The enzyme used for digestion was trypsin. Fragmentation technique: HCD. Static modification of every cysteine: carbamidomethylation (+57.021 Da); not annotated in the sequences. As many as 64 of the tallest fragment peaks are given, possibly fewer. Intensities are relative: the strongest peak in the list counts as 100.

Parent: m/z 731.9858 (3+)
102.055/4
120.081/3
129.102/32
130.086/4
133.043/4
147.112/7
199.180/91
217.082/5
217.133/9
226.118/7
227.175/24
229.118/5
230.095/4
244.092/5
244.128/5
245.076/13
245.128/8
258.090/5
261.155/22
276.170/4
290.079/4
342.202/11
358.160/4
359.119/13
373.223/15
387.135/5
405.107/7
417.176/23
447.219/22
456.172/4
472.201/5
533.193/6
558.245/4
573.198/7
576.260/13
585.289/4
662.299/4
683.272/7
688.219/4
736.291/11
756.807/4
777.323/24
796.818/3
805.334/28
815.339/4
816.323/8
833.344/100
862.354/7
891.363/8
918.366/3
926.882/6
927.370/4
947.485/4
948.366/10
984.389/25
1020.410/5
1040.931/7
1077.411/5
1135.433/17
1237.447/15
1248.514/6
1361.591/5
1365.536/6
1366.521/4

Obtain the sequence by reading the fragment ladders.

The uncharged mass of the precursor at m/z 731.9858 (3+) is 2192.936 Da.

From the C-terminus, the y series, with water plus one proton (19.018) as its origin:
y1 147.112: +128.094 = K
y2 261.155: +114.043 = N
y 447.219: +186.064 = a gap that fits W, or A + D, or E + G (order open)
y 576.260: +129.041 = E
y 736.291: +160.031 = C(+57.02)
y 833.344: +97.053 = P
y 948.366: +115.022 = D
y 1077.411: +129.045 = E
y 1237.447: +160.036 = C(+57.02)
y 1365.536: +128.089 = K
Whole peptide (MH+) minus the last y ion: 828.41 = a gap, left open

From the N-terminus, the b series, with one proton (1.007) as its origin:
b2 227.175: +226.168 = tentatively L/I + L/I
b3 342.202: +115.027 = tentatively D
b5 585.289: +243.087 = a gap that fits D + Q, or E + N, or G + W (order open)
b 1361.591: +776.302 = a gap, left open

b 585.289 plus y 1365.536 differs from the neutral mass plus two protons by 244.13 = a gap that fits F + P, or L/I + M (order open)

From these steps alone: (226.168 Da)(115.027 Da)(243.087 Da)(244.13 Da)KCEDPCE(186.064 Da)NK.

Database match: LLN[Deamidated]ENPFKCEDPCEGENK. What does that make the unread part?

226.168: LL, 226.168 by calculation
115.027: N[Deamidated], 115.027 by calculation
243.087: EN, 243.086 by calculation
244.13: PF, 244.121 by calculation
186.064: GE, 186.064 by calculation
The peptide's calculated mass is 2192.935 Da.

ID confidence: 99%
Labelled peaks:
* 102.055 = immonium E
* 120.081 = immonium F
* 129.102 = y1-H2O
* 130.086 = y1-NH3
* 133.043 = immonium C(cam)
* 147.112 = y1
* 199.180 = a2
* 217.082 = internal N[Deamidated]E-CO
* 217.133 = internal PF-CO
* 227.175 = b2
* 229.118 = internal LN[Deamidated]
* 230.095 = internal PC-CO
* 244.092 = internal EN
* 244.128 = y2-NH3
* 245.076 = internal N[Deamidated]E
* 245.128 = internal PF
* 258.090 = internal PC
* 261.155 = y2
* 276.170 = internal FK
* 290.079 = internal CE
* 342.202 = b3
* 358.160 = internal LN[Deamidated]E
* 359.119 = internal N[Deamidated]EN
* 373.223 = internal PFK
* 387.135 = internal PCE
* 405.107 = internal CED
* 417.176 = y7^2
* 447.219 = y4
* 456.172 = internal N[Deamidated]ENP
* 472.201 = internal LN[Deamidated]EN
* 558.245 = y5-H2O
* 573.198 = internal PCEGE
* 576.260 = y5
* 585.289 = b5
* 662.299 = internal PFKCE
* 683.272 = y11^2
* 736.291 = y6
* 756.807 = y12^2
* 777.323 = internal PFKCED
* 796.818 = y13-NH3^2
* 805.334 = y13^2
* 815.339 = y7-H2O
* 816.323 = y7-NH3
* 833.344 = y7
* 862.354 = y14^2
* 918.366 = y15-NH3^2
* 926.882 = y15^2
* 948.366 = y8
* 984.389 = y16^2
* 1040.931 = y17^2
* 1077.411 = y9
* 1237.447 = y10
* 1361.591 = b11
* 1365.536 = y11